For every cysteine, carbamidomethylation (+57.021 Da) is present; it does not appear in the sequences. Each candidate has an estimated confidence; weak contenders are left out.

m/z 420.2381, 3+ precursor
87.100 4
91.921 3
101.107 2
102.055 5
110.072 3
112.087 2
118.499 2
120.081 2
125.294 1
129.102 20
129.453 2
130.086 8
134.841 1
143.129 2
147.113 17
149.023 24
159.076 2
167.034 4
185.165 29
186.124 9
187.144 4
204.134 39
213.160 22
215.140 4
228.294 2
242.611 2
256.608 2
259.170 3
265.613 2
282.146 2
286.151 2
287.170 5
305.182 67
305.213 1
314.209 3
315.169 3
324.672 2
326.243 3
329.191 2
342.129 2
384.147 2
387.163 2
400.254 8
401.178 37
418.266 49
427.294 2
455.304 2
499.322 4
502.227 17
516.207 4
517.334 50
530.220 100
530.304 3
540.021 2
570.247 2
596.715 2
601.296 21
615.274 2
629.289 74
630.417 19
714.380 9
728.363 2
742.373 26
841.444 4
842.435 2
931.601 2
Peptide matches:
  RD[+14.0157]DEVIVLTGK - 0.45
  R[+14.0157]DDEVIVLTGK - 0.40
  another sequence or form - 0.15
Neutral mass: 1257.692 Da
Labelled peaks, taking the likeliest candidate:
- y1, 147.113
- y2, 204.134
- y3, 305.182
- y4, 418.266
- y5, 517.334
- y5(2+), 259.170
- y6, 630.417
- b2, 286.151
- b3, 401.178
- b4, 530.220
- b4(2+), 265.613
- b5, 629.289
- b6, 742.373
- b7, 841.444
- y1-H2O, 129.102
- y1-NH3, 130.086
- y2-H2O, 186.124
- y3-H2O, 287.170
- y4-H2O, 400.254
- y5-H2O, 499.322
- b3-NH3, 384.147
- b4-H2O(2+), 256.608
- a4, 502.227
- a5, 601.296
- a6, 714.380
- internal-TG, 159.076
- internal-VI-CO, 185.165
- internal-LT-CO, 187.144
- internal-VI, 213.160
- internal-LT, 215.140
- internal-VLT, 314.209
- internal-IVL, 326.243
- internal-IVLT, 427.294
- immonium K, 101.107
- immonium E, 102.055
- immonium R-NH3, 112.087

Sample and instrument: Protease for the digest: trypsin. Tandem mass spectra were obtained on Q Exactive by means of HCD fragmentation.